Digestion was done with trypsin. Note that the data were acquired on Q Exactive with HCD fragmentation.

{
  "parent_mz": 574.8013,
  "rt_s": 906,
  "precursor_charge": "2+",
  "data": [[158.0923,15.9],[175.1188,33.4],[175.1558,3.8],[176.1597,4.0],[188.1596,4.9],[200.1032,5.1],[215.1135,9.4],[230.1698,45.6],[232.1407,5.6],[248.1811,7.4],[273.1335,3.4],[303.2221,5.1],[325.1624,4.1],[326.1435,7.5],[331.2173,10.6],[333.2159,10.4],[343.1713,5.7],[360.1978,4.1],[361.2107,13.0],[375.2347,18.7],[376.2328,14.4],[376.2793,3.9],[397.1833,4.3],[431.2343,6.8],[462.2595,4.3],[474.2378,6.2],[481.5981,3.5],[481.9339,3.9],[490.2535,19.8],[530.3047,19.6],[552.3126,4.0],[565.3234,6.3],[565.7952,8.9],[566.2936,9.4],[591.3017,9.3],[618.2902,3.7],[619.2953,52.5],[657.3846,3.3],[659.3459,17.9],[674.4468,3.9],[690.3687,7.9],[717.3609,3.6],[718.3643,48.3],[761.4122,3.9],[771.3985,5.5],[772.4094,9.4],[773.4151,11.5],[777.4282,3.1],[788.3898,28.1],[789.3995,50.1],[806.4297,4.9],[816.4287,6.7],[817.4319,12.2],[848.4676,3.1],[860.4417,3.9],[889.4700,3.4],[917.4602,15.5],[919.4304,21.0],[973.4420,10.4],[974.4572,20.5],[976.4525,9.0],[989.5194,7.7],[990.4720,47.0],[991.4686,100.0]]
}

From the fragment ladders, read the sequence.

Precursor (2+) at m/z 574.8013: neutral mass 1147.588 Da.

y ladder from the C-terminus, baseline water + proton = 19.018:
y1 175.1188: +156.1010 = R
y2 232.1407: +57.0219 = G
y3 360.1978: +128.0571 = Q
y4 431.2343: +71.0365 = A
y5 530.3047: +99.0704 = V
y6 659.3459: +129.0412 = E
y7 788.3898: +129.0439 = E
End of the y ladder to MH+: 360.21 = M with the terminal +229.16

b series | from N-terminus | start H+ (1.007):
b1 361.2107: +360.2034 = M with the terminal +229.16
b2 490.2535: +129.0428 = E
b3 619.2953: +129.0418 = E
b4 718.3643: +99.0690 = V
b5 789.3995: +71.0352 = A
b6 917.4602: +128.0607 = Q
From the final b ion to the whole peptide (MH+ minus water): 213.12 = perhaps G + R, or N + V (order unknown)

The sequence assigned to this spectrum is (tmt)-MEEVAQGR, and its computed mass is 1147.586 Da.

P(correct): 99%
What each peak is: {"y1-NH3": 158.0923, "y1": 175.1188, "int(AQ)": 200.1032, "y2-NH3": 215.1135, "cleaved tag": 230.1698, "y2": 232.1407, "a1": 333.2159, "y3-NH3": 343.1713, "y3": 360.1978, "b1": 361.2107, "y4": 431.2343, "a2": 462.2595, "b2": 490.2535, "y5": 530.3047, "p-H2O^2+": 565.7952, "p-H2O^2+ isotope": 566.2936, "a3": 591.3017, "b3": 619.2953, "y6": 659.3459, "a4": 690.3687, "b4": 718.3643, "y7": 788.3898, "b5": 789.3995, "a6": 889.4700, "b6": 917.4602}